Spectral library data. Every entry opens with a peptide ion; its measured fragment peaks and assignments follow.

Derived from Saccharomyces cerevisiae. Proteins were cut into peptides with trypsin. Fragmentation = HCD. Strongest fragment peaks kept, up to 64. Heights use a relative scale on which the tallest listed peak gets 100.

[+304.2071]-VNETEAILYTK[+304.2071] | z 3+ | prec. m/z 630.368
120.0805 : 10%
136.0754 : 15% = Y immonium
157.1332 : 2%
169.0967 : 3%
178.3974 : 17%
199.1799 : 3%
213.0863 : 6% = ET-18 internal
230.1696 : 8%
231.0969 : 3% = ET internal
233.1795 : 3%
240.1335 : 3%
249.1593 : 6%
305.2139 : 9% = tag ion
324.1878 : 3%
327.1655 : 3%
348.1878 : 4%
351.7080 : 3%
356.7003 : 5%
357.1929 : 9%
365.7061 : 54%
374.7112 : 10%
388.2874 : 4%
390.3034 : 2%
404.2827 : 12% = b1
418.2983 : 10%
419.2574 : 3%
421.7146 : 3%
430.2275 : 56%
439.2325 : 14%
451.3199 : 48% = y1
474.7515 : 13%
489.3714 : 2%
490.2946 : 5%
517.3668 : 28%
518.3254 : 12% = b2
522.3570 : 7%
552.3677 : 50% = y2
562.3516 : 3%
564.4035 : 5%
619.3368 : 5%
623.4046 : 3%
647.3683 : 23% = b3
697.4203 : 8% = y3-18
715.4308 : 57% = y3
724.4514 : 6%
730.4053 : 19% = b4-18
748.3781 : 3%
748.4157 : 14% = b4
810.5046 : 4% = y4-18
817.4007 : 7%
828.5150 : 18% = y4
835.4111 : 6%
849.4631 : 3% = a5
859.4449 : 3% = b5-18
877.4578 : 44% = b5
920.5007 : 6% = a6
930.4850 : 3% = b6-18
933.9940 : 3%
947.4948 : 3%
948.4948 : 100% = b6
982.4796 : 5%
1033.5822 : 3% = a7
1061.5784 : 23% = b7
1174.6646 : 4% = b8
P(correct): 0.99